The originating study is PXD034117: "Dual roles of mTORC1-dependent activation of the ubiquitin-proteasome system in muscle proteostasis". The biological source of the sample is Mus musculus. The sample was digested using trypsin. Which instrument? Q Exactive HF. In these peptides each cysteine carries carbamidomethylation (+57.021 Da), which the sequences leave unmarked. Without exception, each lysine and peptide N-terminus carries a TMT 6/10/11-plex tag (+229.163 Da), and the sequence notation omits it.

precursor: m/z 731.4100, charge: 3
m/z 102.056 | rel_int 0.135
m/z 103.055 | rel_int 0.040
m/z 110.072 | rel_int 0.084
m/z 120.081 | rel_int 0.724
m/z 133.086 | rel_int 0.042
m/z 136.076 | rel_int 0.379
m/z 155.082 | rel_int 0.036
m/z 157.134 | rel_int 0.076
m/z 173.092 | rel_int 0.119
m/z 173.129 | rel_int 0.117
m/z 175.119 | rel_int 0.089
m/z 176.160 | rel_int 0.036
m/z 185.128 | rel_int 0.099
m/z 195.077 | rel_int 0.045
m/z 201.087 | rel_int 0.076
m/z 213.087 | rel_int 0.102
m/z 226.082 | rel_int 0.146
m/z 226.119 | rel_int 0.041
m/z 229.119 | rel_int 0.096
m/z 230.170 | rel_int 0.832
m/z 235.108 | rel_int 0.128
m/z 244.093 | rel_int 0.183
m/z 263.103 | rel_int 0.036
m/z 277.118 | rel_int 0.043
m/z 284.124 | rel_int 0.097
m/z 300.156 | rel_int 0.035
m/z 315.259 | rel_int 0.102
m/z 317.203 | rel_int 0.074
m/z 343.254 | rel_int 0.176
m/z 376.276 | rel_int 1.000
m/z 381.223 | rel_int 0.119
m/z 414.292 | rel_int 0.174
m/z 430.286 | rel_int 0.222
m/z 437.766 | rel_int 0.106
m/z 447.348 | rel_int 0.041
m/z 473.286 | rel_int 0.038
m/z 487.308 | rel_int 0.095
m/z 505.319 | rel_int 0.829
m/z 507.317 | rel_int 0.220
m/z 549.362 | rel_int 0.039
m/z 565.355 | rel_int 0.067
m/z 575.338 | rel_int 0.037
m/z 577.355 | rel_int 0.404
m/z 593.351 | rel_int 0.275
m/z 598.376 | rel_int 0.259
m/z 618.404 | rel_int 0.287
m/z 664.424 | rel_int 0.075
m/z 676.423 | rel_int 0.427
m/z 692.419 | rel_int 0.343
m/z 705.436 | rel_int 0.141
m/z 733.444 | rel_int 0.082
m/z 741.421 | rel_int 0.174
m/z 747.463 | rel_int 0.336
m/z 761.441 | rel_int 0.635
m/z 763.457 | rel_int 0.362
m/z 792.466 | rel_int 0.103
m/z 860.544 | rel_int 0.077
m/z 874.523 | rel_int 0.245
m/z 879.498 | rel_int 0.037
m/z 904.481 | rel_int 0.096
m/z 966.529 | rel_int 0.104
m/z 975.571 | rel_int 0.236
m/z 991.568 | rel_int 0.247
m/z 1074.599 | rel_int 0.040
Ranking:
1) SIPAYLAETLYYAMK | high, 99%
Modifications: only the fixed ones; Molecular formula: C98[13C]8H164N18[15N]2O27S; Calculated monoisotopic mass: 2191.2005 Da; Error: +3.5 ppm; Intensity explained: 36%; Cleavages seen: 10 of 14; Source protein: Annexin A5 (Anxa5, P48036); Residues: 244-258
Ion assignments:
mz,ion
102.056,immonium E
136.076,immonium Y
230.170,whole tag
317.203,b1
376.276,y1
430.286,b2
507.317,y2
598.376,b4
733.444,a5
741.421,y4
761.441,b5
874.523,b6
904.481,y5
1074.599,b8